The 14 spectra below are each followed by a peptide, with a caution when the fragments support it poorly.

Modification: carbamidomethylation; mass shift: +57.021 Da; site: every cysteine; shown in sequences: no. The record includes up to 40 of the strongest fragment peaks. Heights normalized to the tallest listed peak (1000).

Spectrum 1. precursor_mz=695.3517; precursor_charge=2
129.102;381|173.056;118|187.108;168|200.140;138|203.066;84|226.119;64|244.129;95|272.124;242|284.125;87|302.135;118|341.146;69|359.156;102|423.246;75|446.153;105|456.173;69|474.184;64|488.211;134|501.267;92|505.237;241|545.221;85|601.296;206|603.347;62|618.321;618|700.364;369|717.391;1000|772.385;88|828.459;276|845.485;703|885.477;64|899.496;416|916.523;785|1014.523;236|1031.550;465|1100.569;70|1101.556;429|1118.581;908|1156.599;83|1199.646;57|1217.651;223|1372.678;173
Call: GDVSDAKVIRDTN
Certainty: 0.99
Alternative assignments: nothing close
Formula: C56H96N18O23; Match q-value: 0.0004; Observed mass: 1388.689 Da; Peptide ends: one end was not made by the enzyme; Order not fixed by the main ion series: G1-D2, R10-D11, T12-N13
Fragment annotation: b2 173.056, int VS 187.108, int AK 200.140, int SD 203.066, a3 244.129, b3 272.124, int DVS-H2O 284.125, int DVS 302.135, b4-H2O 341.146, b4 359.156, y7^2+ 423.246, b5-H2O 456.173, b5 474.184, y4-NH3 488.211, y4 505.237, b6 545.221, y5-NH3 601.296, y5 618.321, y6-NH3 700.364, y6 717.391, b8 772.385, y7-NH3 828.459, y7 845.485, b9 885.477, y8-NH3 899.496, y8 916.523, y9-NH3 1014.523, y9 1031.550, y10-H2O 1100.569, y10-NH3 1101.556, y10 1118.581, b11 1156.599, y11-H2O 1199.646, y11 1217.651

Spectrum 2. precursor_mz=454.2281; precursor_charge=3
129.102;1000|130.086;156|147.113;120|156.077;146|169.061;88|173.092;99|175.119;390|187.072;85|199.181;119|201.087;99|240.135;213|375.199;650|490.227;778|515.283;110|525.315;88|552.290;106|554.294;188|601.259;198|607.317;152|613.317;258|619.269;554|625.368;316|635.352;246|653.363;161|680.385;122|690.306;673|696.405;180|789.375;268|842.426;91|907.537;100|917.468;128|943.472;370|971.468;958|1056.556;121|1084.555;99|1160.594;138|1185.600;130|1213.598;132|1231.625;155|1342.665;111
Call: EGEKKVAEDAER
Certainty: 0.99
Alternative assignments: nothing close
Formula: C55H93N17O23; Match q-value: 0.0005; Observed mass: 1359.662 Da; Peptide ends: one end was not made by the enzyme; Order not fixed by the main ion series: E3-K4, A10-E11
Fragment annotation: b2-H2O 169.061, int AE-CO 173.092, y1 175.119, b2 187.072, int AE 201.087, y3 375.199, y4 490.227, b5-H2O 554.294, y5-H2O 601.259, y11-H2O^2+ 607.317, y5 619.269, b6-H2O 653.363, y6 690.306, y7 789.375, y8 917.468, y11 1231.625

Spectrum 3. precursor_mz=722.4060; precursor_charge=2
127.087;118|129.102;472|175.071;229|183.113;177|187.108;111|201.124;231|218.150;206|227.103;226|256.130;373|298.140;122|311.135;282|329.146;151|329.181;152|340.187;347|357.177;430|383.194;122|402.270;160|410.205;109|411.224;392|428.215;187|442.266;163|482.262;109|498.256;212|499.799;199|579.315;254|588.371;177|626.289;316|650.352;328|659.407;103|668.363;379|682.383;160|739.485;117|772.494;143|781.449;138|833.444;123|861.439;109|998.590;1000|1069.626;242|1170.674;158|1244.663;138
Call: SSVTAPELASVAIKA
Certainty: 0.99
Alternative assignments: nothing close
Formula: C63H110N16O22; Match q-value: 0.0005; Observed mass: 1442.797 Da; Peptide ends: one end was not made by the enzyme; Order not fixed by the main ion series: P6-E7, S10-V11, A12-I13, K14-A15
Fragment annotation: b2 175.071, int SV 187.108, y2-NH3 201.124, y2 218.150, int PE 227.103, b3-H2O 256.130, int APE 298.140, int ASVA 329.181, int PEL 340.187, b4-H2O 357.177, y4 402.270, int APEL 411.224, b5-H2O 428.215, y9-H2O^2+ 442.266, int PELAS 498.256, y10^2+ 499.799, y6 588.371, y7 659.407, y8 772.494, y10 998.590, y11 1069.626, y12 1170.674

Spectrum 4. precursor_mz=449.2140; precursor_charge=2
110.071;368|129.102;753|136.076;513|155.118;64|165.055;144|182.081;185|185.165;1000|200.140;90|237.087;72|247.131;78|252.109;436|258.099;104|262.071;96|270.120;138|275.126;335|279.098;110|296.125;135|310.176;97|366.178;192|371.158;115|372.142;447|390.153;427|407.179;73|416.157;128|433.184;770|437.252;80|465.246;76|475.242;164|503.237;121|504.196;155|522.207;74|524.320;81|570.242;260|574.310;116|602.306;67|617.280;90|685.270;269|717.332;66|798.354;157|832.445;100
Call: VIDHHNY
Certainty: 0.99
Alternative assignments: nothing close
Formula: C40H56N12O12; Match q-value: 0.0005; Observed mass: 896.413 Da; Peptide ends: one end was not made by the enzyme; Order not fixed by the main ion series: none
Fragment annotation: Imm-H 110.071, Imm-Y 136.076, y1 182.081, a2 185.165, int HH-CO 247.131, int HN 252.109, int HH 275.126, y2-NH3 279.098, y2 296.125, b3-H2O 310.176, int IDH 366.178, int DHH 390.153, y3-NH3 416.157, y3 433.184, a4 437.252, b4 465.246, int IDHH 503.237, int DHHN 504.196, y4 570.242, a5 574.310, b5 602.306, y5 685.270, y6 798.354

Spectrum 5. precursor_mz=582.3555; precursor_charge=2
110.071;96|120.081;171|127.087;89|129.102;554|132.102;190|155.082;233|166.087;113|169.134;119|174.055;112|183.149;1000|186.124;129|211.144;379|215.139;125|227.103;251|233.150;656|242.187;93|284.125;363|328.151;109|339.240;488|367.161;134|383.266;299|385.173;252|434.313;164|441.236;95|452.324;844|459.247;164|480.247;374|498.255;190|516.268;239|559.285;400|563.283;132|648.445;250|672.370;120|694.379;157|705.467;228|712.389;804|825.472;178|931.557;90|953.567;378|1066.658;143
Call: PIKIPVGPETL
Certainty: 0.99
Alternative assignments: nothing close
Formula: C55H94N12O15; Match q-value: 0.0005; Observed mass: 1162.696 Da; Peptide ends: one end was not made by the enzyme; Order not fixed by the main ion series: P5-V6, P8-E9
Fragment annotation: int GP-CO 127.087, y1 132.102, int GP 155.082, a2 183.149, b2 211.144, y2-H2O 215.139, int PE 227.103, y2 233.150, int IK 242.187, int GPE 284.125, int PET 328.151, b3 339.240, int GPET 385.173, b4-H2O 434.313, y4-H2O 441.236, b4 452.324, y4 459.247, int PVGPE 480.247, y5-H2O 498.255, y5 516.268, b6 648.445, y7-H2O 694.379, b7 705.467, y7 712.389, y8 825.472, b9 931.557, y9 953.567, y10 1066.658

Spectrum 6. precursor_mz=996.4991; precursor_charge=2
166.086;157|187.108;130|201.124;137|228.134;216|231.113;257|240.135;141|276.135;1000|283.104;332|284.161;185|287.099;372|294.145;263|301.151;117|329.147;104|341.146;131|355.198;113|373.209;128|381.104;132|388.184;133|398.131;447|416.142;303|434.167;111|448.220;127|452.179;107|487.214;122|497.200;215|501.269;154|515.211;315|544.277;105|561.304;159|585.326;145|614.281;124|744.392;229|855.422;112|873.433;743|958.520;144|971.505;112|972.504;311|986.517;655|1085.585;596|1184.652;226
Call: ISTAQKDEIVVEGNDVQF
Certainty: 0.99
Alternative assignments: nothing close
Formula: C86H138N22O32; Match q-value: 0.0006; Observed mass: 1990.984 Da; Peptide ends: one end was not made by the enzyme; Order not fixed by the main ion series: I1-S2, T3-A4, K6-D7, E12-V16
Fragment annotation: y1 166.086, b2 201.124, y2-H2O 276.135, b3-H2O 284.161, int GND 287.099, y2 294.145, int TAQ 301.151, int NDV 329.147, b4-H2O 355.198, b4 373.209, int STAQ 388.184, int EGND 416.142, b5 501.269, b7 744.392, b8-H2O 855.422, b8 873.433, a9 958.520, b9 986.517, b10 1085.585, b11 1184.652

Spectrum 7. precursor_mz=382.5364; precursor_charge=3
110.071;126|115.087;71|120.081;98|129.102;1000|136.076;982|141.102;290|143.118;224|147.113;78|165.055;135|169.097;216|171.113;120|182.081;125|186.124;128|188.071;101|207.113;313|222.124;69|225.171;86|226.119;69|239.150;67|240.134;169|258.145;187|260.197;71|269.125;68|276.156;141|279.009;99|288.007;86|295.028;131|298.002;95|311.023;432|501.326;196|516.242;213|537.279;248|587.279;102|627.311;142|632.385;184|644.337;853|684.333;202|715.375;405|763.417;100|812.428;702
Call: VAYPAPRDEK
Certainty: 0.99
Alternative assignments: nothing close
Formula: C51H80N14O16; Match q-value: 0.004; Observed mass: 1144.587 Da; Peptide ends: one end was not made by the enzyme; Order not fixed by the main ion series: V1-A2, P6-D8
Fragment annotation: y1-H2O 129.102, Imm-Y 136.076, int PA-CO 141.102, a2 143.118, y1 147.113, int PA 169.097, b2 171.113, y2-H2O 258.145, y2 276.156, int PAPRD 537.279, y5-NH3 627.311, y5 644.337, y6 715.375, y7 812.428

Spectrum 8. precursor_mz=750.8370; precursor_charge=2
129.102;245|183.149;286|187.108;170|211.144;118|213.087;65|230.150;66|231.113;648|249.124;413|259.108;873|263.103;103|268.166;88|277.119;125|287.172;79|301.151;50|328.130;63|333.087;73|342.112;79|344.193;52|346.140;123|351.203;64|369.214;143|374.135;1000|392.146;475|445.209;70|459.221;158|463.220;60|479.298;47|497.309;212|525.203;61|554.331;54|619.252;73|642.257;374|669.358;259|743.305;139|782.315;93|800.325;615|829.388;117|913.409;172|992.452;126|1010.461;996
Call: EFDVPIGTKGDCY
Certainty: 0.99
Alternative assignments: nothing close
Formula: C66H97N15O23S; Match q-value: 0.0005; Observed mass: 1499.659 Da; Peptide ends: one end was not made by the enzyme; Order not fixed by the main ion series: E1-F2, K9-D11, C12-Y13
Fragment annotation: int PI-CO 183.149, int PI 211.144, int TK 230.150, a2 249.124, b2-H2O 259.108, int FD 263.103, int PIG 268.166, b2 277.119, int GTK 287.172, int KGD 301.151, int GDC 333.087, y2 342.112, int GTKG 344.193, int PIGT 369.214, b3-H2O 374.135, b3 392.146, int FDVP 459.221, int PIGTK 497.309, int PIGTKG 554.331, y5 642.257, y6 743.305, y7-H2O 782.315, y7 800.325, y8 913.409, y9-H2O 992.452, y9 1010.461

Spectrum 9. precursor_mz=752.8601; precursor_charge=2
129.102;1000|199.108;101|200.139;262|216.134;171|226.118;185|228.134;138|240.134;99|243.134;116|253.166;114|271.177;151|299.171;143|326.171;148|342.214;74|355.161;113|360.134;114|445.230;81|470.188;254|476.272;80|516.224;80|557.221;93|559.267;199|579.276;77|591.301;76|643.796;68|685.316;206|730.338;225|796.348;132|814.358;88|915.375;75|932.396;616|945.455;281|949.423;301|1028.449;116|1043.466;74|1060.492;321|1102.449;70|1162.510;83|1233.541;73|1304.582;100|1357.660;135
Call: AKAAGCPQEDSKEL isolated at M+1
Certainty: 0.90
Alternative assignments: nothing close
Formula: C61H102N18O24S; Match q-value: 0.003; Observed mass: 1503.706 Da (M+1 peak); Order not fixed by the main ion series: A1-K2, G5-C6, P7-E9, S11-L14
Fragment annotation: b2 200.139, y2-H2O 243.134, b3-H2O 253.166, b3 271.177, b4 342.214, int PQE 355.161, int AAGC 360.134, int PQED 470.188, y4 476.272, int PQEDS 557.221, b6 559.267, y5 591.301, int PQEDSK 685.316, y8 945.455, b10 1028.449, y10 1162.510, y11 1233.541, y12 1304.582

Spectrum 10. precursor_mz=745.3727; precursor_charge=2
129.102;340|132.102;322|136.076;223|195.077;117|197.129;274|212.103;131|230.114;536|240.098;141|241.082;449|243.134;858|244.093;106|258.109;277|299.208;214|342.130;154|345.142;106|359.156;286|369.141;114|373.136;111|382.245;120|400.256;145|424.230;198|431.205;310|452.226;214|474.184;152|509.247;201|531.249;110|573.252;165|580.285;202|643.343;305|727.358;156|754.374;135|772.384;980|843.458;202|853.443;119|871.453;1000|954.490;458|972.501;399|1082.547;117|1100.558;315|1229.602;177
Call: KAVTNEEVTQEEL
Certainty: 0.99
Alternative assignments: nothing close
Formula: C62H104N16O26; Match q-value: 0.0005; Observed mass: 1488.731 Da; Peptide ends: one end was not made by the enzyme; Order not fixed by the main ion series: K1-V3, N5-E6
Fragment annotation: y1 132.102, int TQ-H2O 212.103, int TQ 230.114, int QE-H2O 240.098, y2-H2O 243.134, int NE 244.093, int QE 258.109, b3 299.208, int TNE 345.142, int TQE 359.156, int NEE 373.136, b4-H2O 382.245, b4 400.256, int TNEE 474.184, b6 643.343, b7-H2O 754.374, b7 772.384, a8 843.458, b8-H2O 853.443, b8 871.453, b9-H2O 954.490, b9 972.501, b10-H2O 1082.547, b10 1100.558, b11 1229.602

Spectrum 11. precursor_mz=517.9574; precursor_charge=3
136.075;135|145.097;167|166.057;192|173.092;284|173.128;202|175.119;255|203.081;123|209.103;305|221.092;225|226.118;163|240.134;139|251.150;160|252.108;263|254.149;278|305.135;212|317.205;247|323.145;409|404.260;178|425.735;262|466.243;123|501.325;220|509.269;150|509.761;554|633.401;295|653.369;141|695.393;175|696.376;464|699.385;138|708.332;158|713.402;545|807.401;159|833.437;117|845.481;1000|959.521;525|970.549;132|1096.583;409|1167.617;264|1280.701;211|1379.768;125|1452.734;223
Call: ATVIAHNPDTKKTR
Certainty: 0.99
Alternative assignments: nothing close
Formula: C66H114N22O21; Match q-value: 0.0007; Observed mass: 1550.850 Da; Peptide ends: one end was not made by the enzyme; Order not fixed by the main ion series: A1-T2, P8-D9, T10-K11, K12-T13
Fragment annotation: a2 145.097, b2 173.092, y1 175.119, int AH 209.103, int HN 252.108, b3-H2O 254.149, y5^2+ 317.205, int AHN 323.145, y3 404.260, y5 633.401, y7 845.481, y8 959.521, y9 1096.583, y10 1167.617, y11 1280.701, y12 1379.768

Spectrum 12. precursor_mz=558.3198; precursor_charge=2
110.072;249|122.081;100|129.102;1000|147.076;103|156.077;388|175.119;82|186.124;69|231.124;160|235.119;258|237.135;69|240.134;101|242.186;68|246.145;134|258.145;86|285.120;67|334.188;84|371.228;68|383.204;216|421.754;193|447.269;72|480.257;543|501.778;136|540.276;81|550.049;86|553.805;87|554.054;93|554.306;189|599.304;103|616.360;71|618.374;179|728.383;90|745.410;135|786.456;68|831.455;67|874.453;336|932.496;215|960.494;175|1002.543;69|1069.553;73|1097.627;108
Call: IKEKHPHVQ
Certainty: 0.99
Alternative assignments: nothing close
Formula: C50H82N16O13; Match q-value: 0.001; Observed mass: 1114.625 Da; Peptide ends: one end was not made by the enzyme; Order not fixed by the main ion series: K4-H5
Fragment annotation: Imm-H 110.072, y1 147.076, b2 242.186, y2 246.145, int PHV 334.188, b3 371.228, y3 383.204, y4 480.257, y8^2+ 501.778, b5-H2O 618.374, y6-NH3 728.383, y6 745.410, y7 874.453, y8 1002.543

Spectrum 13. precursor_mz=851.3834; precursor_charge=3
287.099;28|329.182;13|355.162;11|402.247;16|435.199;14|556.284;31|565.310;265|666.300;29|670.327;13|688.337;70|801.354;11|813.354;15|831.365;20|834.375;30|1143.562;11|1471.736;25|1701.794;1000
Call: NTQSADADYDPTENSTQEKKPAAA
Certainty: 0.60
Alternative assignments: nothing close
Observed mass: 2551.128 Da
Fragment annotation: y4 329.182, y14 1471.736

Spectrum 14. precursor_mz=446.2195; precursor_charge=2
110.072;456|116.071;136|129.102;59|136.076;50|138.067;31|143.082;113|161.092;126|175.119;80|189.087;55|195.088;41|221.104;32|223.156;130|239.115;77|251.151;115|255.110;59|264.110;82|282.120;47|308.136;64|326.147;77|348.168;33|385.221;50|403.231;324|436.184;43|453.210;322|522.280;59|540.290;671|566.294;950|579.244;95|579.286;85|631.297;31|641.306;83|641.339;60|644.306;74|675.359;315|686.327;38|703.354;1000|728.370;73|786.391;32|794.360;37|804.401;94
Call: STHLDRY
Certainty: 0.99
Alternative assignments: nothing close
Formula: C38H58N12O13; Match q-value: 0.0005; Observed mass: 890.424 Da; Peptide ends: one end was not made by the enzyme; Order not fixed by the main ion series: D5-Y7
Fragment annotation: Imm-H 110.072, Imm-Y 136.076, a2 161.092, b2 189.087, int TH-H2O 221.104, int HL-CO 223.156, int TH 239.115, int HL 251.151, b3-H2O 308.136, b3 326.147, int LDR 385.221, y3-NH3 436.184, y3 453.210, int HLDR 522.280, y4 566.294, y5-NH3 686.327, y5 703.354, y6-H2O 786.391, y6 804.401

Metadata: The sample derives from Caenorhabditis elegans. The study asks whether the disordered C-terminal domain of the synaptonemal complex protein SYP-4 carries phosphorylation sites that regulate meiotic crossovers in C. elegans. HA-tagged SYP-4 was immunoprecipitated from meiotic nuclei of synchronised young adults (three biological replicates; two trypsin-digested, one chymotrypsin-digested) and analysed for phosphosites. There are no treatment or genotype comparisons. Digestion: chymotrypsin.